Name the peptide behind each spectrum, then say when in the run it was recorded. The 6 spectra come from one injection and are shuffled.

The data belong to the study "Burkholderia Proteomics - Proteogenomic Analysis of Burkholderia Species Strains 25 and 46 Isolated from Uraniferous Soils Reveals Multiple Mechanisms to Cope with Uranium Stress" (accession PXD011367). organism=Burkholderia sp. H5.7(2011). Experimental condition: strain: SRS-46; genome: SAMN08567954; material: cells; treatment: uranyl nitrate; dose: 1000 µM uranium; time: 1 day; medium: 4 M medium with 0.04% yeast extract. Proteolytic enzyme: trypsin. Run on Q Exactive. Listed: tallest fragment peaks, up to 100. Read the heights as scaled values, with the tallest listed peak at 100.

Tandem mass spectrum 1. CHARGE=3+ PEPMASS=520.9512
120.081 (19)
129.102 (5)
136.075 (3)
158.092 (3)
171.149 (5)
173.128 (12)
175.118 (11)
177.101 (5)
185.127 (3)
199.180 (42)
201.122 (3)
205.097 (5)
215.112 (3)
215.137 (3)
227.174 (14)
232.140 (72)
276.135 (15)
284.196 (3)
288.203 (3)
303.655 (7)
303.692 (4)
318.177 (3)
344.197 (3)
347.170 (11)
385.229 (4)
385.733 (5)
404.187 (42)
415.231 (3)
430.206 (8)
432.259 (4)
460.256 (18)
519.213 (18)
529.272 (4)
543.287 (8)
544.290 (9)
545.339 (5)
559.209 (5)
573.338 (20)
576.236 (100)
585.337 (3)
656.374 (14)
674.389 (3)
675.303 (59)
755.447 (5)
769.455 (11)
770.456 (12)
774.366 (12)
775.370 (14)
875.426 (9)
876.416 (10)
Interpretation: ILGFAALTVVGDGDGR (secure)
Fragment matches: {"F immonium": 120.081, "y1-NH3": 158.092, "TV-CO internal": 173.128, "y1": 175.118, "GF-CO internal": 177.101, "AL internal": 185.127, "a2": 199.180, "TV internal": 201.122, "GF internal": 205.097, "y2-NH3": 215.112, "LT internal": 215.137, "b2": 227.174, "y2": 232.140, "GFA internal": 276.135, "b3": 284.196, "y3": 347.170, "y4": 404.187, "y5": 519.213, "a6": 545.339, "y6-NH3": 559.209, "b6": 573.338, "y6": 576.236, "y7": 675.303, "b8-H2O": 769.455, "y8": 774.366, "y9": 875.426}
RT (min): 51.6

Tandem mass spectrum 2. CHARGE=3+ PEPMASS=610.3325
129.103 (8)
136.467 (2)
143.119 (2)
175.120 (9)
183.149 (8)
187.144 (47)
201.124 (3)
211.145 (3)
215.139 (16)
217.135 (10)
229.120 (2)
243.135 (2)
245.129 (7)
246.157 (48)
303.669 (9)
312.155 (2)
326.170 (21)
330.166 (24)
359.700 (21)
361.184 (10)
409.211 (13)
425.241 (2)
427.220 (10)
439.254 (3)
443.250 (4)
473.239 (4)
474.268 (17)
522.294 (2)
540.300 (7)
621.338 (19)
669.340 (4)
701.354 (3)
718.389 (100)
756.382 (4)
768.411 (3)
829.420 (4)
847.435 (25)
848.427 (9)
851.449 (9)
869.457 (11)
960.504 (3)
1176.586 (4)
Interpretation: TLDLPLDTLEPFLDAR (secure)
Fragment matches: {"y1": 175.120, "LP-CO internal": 183.149, "a2": 187.144, "LP internal": 211.145, "b2": 215.139, "PF-CO internal": 217.135, "y4-NH3++": 229.120, "LE internal": 243.135, "PF internal": 245.129, "y2": 246.157, "b3-H2O": 312.155, "DLP internal": 326.170, "b3": 330.166, "y6++": 359.700, "y3": 361.184, "b4-H2O": 425.241, "PLDT internal": 427.220, "LDLP internal": 439.254, "b4": 443.250, "PFLD internal": 473.239, "y4": 474.268, "b5-H2O": 522.294, "b5": 540.300, "y5": 621.338, "y6-NH3": 701.354, "y6": 718.389, "b7": 768.411, "y7-H2O": 829.420, "y7": 847.435, "b8-H2O": 851.449, "b8": 869.457, "y8": 960.504, "y10": 1176.586}
RT (min): 56.2

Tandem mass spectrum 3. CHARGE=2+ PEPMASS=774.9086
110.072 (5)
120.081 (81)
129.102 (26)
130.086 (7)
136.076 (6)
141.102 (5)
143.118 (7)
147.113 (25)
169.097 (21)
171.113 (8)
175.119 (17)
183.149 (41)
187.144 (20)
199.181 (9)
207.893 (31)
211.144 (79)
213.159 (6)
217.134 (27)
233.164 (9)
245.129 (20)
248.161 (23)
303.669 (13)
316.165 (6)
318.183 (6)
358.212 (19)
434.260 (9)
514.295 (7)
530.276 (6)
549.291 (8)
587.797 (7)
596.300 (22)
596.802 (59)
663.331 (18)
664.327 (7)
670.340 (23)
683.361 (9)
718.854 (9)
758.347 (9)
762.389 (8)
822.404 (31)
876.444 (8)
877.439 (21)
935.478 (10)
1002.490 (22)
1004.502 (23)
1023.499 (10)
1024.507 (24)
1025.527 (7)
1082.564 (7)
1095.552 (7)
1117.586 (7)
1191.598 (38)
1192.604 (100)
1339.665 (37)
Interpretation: LPFPAFNVNDSVTK (secure)
Fragment matches: {"F immonium": 120.081, "y1-H2O": 129.102, "y1-NH3": 130.086, "y1": 147.113, "a2": 183.149, "b2": 211.144, "y2": 248.161, "FPA internal": 316.165, "b3": 358.212, "y4": 434.260, "y5": 549.291, "y11-NH3++": 587.797, "y11++": 596.300, "y6": 663.331, "y8": 876.444, "y9": 1023.499, "y11": 1191.598}
RT (min): 45.9

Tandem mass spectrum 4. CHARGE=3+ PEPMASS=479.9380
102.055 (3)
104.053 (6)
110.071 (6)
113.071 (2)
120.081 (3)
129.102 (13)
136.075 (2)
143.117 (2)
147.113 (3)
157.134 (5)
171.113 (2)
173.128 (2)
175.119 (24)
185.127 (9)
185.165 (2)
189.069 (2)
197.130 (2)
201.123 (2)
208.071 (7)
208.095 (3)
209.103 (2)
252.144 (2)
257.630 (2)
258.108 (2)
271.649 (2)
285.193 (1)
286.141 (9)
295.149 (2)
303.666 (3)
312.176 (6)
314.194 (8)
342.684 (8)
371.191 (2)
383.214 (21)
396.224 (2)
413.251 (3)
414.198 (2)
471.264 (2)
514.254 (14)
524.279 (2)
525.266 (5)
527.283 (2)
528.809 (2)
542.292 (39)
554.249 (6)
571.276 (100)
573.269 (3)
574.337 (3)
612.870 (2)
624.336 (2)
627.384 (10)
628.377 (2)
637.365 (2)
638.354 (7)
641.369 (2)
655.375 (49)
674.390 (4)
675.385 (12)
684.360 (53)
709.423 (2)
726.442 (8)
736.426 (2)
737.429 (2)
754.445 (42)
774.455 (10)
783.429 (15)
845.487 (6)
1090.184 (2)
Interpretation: KGVQEIVIGMAHR (secure)
Fragment matches: {"E immonium": 102.055, "M immonium": 104.053, "H immonium": 110.071, "IG-CO internal": 143.117, "IG internal": 171.113, "y1": 175.119, "GM internal": 189.069, "AH internal": 209.103, "y4++": 257.630, "QE internal": 258.108, "b5++": 271.649, "b3": 285.193, "y5++": 286.141, "y2-NH3": 295.149, "y2": 312.176, "y6++": 342.684, "QEI internal": 371.191, "y3": 383.214, "b4-NH3": 396.224, "b4": 413.251, "GVQE internal": 414.198, "y4": 514.254, "b5-H2O": 524.279, "b5-NH3": 525.266, "b5": 542.292, "y5-NH3": 554.249, "y5": 571.276, "a6": 627.384, "b6-H2O": 637.365, "b6-NH3": 638.354, "b6": 655.375, "y6": 684.360, "b7": 754.445, "y7": 783.429}
RT (min): 40.1

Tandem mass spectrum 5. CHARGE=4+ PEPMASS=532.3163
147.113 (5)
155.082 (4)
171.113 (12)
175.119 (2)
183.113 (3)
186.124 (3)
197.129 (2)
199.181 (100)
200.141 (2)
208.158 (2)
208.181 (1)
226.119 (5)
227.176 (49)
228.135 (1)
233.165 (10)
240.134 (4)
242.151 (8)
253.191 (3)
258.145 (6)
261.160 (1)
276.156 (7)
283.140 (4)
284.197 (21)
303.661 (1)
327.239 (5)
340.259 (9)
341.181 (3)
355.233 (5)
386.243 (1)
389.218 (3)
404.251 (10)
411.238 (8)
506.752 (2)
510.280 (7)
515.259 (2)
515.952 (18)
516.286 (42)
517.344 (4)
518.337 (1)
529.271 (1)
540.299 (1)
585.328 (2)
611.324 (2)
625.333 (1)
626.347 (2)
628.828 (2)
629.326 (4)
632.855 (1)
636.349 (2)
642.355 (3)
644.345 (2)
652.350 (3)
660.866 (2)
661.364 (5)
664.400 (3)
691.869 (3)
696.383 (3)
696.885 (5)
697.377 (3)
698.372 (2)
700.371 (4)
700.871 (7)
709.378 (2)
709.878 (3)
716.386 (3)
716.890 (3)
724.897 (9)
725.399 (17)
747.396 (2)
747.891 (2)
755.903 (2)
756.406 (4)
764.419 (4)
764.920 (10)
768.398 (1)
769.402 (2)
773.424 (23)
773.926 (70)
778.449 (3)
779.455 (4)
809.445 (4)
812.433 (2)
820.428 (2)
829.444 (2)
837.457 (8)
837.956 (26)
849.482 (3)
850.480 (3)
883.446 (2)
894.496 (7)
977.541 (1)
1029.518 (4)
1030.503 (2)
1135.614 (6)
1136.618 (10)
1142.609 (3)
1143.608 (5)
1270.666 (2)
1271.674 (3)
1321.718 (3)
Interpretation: LILLGAPGAGKGTQANFIKEK (secure)
Fragment matches: {"y1": 147.113, "PG internal": 155.082, "LG internal": 171.113, "GK internal": 186.124, "a2": 199.181, "GAP internal": 226.119, "b2": 227.176, "FI-CO internal": 233.165, "LGA internal": 242.151, "y2-H2O": 258.145, "FI internal": 261.160, "y2": 276.156, "GAPG internal": 283.140, "LLG internal": 284.197, "b3": 340.259, "LLGA internal": 355.233, "y3-H2O": 386.243, "y3": 404.251, "PGAGK internal": 411.238, "y15+++": 515.952, "y12-NH3++": 652.350, "y12++": 660.866, "y5": 664.400, "y13++": 696.383, "y13++ M+1": 696.885, "y14-NH3++": 716.386, "y14-NH3++ M+1": 716.890, "y14++": 724.897, "y15-H2O++": 764.419, "y15-NH3++": 764.920, "y15++": 773.424, "y6": 778.449, "y17++": 837.457, "y7": 849.482, "y7 M+1": 850.480, "y8": 977.541, "y10": 1135.614}
RT (min): 38.1

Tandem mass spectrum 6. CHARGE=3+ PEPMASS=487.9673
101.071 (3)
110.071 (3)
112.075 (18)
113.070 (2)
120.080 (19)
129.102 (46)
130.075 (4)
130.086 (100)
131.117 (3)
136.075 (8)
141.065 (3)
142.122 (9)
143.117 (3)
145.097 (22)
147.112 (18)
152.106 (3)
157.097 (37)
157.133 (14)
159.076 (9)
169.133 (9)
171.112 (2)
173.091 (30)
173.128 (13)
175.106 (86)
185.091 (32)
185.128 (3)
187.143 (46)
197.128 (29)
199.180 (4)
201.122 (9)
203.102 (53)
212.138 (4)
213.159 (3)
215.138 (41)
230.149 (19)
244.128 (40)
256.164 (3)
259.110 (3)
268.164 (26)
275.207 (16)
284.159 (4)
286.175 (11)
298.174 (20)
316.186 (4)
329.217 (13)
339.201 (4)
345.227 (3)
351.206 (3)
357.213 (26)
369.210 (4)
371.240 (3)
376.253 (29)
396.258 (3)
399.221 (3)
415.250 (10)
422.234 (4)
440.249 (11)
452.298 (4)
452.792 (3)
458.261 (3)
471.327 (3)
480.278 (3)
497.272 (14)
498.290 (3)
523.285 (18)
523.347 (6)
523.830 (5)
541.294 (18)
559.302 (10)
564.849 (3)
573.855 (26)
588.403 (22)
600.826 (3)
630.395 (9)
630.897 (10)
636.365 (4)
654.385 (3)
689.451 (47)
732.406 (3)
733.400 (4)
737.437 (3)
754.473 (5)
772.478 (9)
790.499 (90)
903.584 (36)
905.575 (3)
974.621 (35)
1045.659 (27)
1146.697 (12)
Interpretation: TTLTAAITTVLTKK (secure)
Fragment matches: {"y1-H2O": 129.102, "y1-NH3": 130.086, "TA-CO internal": 145.097, "y1": 147.112, "AI-CO internal": 157.133, "TA internal": 173.091, "TV-CO internal": 173.128, "a2": 175.106, "b2-H2O": 185.091, "AI internal": 185.128, "TL-CO internal": 187.143, "TL-H2O internal": 197.128, "TV internal": 201.122, "b2": 203.102, "TK-H2O internal": 212.138, "VL internal": 213.159, "TL internal": 215.138, "TK internal": 230.149, "TAA internal": 244.128, "AAI internal": 256.164, "LTA-H2O internal": 268.164, "y2": 275.207, "LTA internal": 286.175, "b3-H2O": 298.174, "b3": 316.186, "y6++": 345.227, "LTAA internal": 357.213, "y3": 376.253, "b4-H2O": 399.221, "ITTV internal": 415.250, "y8++": 452.298, "y4-H2O": 471.327, "b6-H2O": 541.294, "b6": 559.302, "y11-H2O++": 564.849, "y11++": 573.855, "y5": 588.403, "y12++": 630.395, "y12++ M+1": 630.897, "b7-H2O": 654.385, "y6": 689.451, "y7-H2O": 772.478, "y7": 790.499, "y8": 903.584, "y9": 974.621, "y10": 1045.659, "y11": 1146.697}
RT (min): 45.1